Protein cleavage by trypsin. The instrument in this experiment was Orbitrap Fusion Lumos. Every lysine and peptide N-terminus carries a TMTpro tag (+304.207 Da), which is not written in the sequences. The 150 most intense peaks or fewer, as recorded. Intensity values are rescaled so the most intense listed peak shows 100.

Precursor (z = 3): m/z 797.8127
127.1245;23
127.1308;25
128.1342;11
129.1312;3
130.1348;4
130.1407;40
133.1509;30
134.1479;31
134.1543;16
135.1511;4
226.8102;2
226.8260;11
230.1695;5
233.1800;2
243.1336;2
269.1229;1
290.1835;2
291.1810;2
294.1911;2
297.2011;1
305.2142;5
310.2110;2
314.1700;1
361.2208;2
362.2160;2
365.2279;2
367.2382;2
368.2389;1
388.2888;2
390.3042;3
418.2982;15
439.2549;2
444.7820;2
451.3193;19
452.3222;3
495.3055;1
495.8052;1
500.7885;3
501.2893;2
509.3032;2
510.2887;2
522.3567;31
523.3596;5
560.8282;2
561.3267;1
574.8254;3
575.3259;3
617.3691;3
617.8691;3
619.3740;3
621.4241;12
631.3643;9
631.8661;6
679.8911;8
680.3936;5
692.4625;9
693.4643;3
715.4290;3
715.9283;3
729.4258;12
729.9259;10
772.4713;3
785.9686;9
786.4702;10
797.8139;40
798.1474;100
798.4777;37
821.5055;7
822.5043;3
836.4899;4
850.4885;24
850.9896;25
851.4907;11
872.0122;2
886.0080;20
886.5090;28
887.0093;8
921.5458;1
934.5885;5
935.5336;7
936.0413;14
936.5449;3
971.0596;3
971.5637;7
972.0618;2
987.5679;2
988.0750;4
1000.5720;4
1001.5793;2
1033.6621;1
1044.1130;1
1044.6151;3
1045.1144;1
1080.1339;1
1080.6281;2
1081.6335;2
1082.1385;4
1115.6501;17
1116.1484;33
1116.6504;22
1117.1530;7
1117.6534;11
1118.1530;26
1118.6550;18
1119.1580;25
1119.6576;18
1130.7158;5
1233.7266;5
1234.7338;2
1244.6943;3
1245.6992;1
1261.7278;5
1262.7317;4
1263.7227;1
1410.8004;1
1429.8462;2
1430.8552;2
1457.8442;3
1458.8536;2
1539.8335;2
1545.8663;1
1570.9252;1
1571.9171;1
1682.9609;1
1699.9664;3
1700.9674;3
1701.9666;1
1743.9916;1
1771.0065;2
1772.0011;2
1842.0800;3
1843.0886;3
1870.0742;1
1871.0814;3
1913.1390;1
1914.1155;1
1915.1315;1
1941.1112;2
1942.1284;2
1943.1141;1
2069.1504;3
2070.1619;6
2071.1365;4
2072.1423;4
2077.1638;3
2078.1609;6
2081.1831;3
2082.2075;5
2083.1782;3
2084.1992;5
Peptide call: ISNIREMLPVLEAVAK - 99%
Mods: only the fixed ones
Molecular formula: C95[13C]14H189N23[15N]4O29S
Mass error: -2.2 ppm
Bond coverage: 13 of 15
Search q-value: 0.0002
Peak identities: 127.1245 is tag reporter | 127.1308 is tag reporter | 128.1342 is tag reporter | 129.1312 is tag reporter | 130.1348 is tag reporter | 130.1407 is tag reporter | 133.1509 is tag reporter | 134.1479 is tag reporter | 134.1543 is tag reporter | 135.1511 is tag reporter | 243.1336 is internal-LE | 305.2142 is tag ion | 310.2110 is internal-LPV | 314.1700 is internal-LEA | 390.3042 is a1 | 418.2982 is b1 | 439.2549 is internal-PVLE | 444.7820 is b5 2+ | 451.3193 is y1 | 452.3222 is y1 13C | 500.7885 is b6-NH3 2+ | 501.2893 is b6-NH3 2+ 13C | 509.3032 is b6 2+ | 510.2887 is internal-PVLEA | 522.3567 is y2 | 523.3596 is y2 13C | 574.8254 is b7 2+ | 575.3259 is b7 2+ 13C | 619.3740 is b3 | 621.4241 is y3 | 631.3643 is b8 2+ | 631.8661 is b8 2+ 13C | 679.8911 is b9 2+ | 680.3936 is b9 2+ 13C | 692.4625 is y4 | 693.4643 is y4 13C | 715.4290 is b4-NH3 | 729.4258 is b10 2+ | 729.9259 is b10 2+ 13C | 785.9686 is b11 2+ | 786.4702 is b11 2+ 13C | 797.8139 is prec 3+ | 798.1474 is prec 3+ 13C | 798.4777 is prec 3+ 13C2 | 821.5055 is y5 | 822.5043 is y5 13C | 850.4885 is b12 2+ | 850.9896 is b12 2+ 13C | 851.4907 is b12 2+ 13C2 | 886.0080 is b13 2+ | 886.5090 is b13 2+ 13C | 887.0093 is b13 2+ 13C2 | 934.5885 is y6 | 935.5336 is b14 2+ | 936.0413 is b14 2+ 13C | 936.5449 is b14 2+ 13C2 | 971.0596 is b15 2+ | 971.5637 is b15 2+ 13C | 972.0618 is b15 2+ 13C2 | 987.5679 is y15 2+ | 988.0750 is y15 2+ 13C | 1000.5720 is b6-NH3 | 1001.5793 is b6-NH3 13C | 1033.6621 is y7 | 1130.7158 is y8 | 1233.7266 is a8 | 1234.7338 is a8 13C | 1244.6943 is b8-NH3 | 1245.6992 is b8-NH3 13C | 1261.7278 is b8 | 1262.7317 is b8 13C | 1429.8462 is a10 | 1430.8552 is a10 13C | 1457.8442 is b10 | 1458.8536 is b10 13C | 1570.9252 is b11 | 1571.9171 is b11 13C | 1699.9664 is b12 | 1700.9674 is b12 13C | 1701.9666 is b12 13C2 | 1771.0065 is b13 | 1772.0011 is b13 13C | 1842.0800 is a14 | 1843.0886 is a14 13C | 1870.0742 is b14 | 1871.0814 is b14 13C | 1941.1112 is b15 | 1942.1284 is b15 13C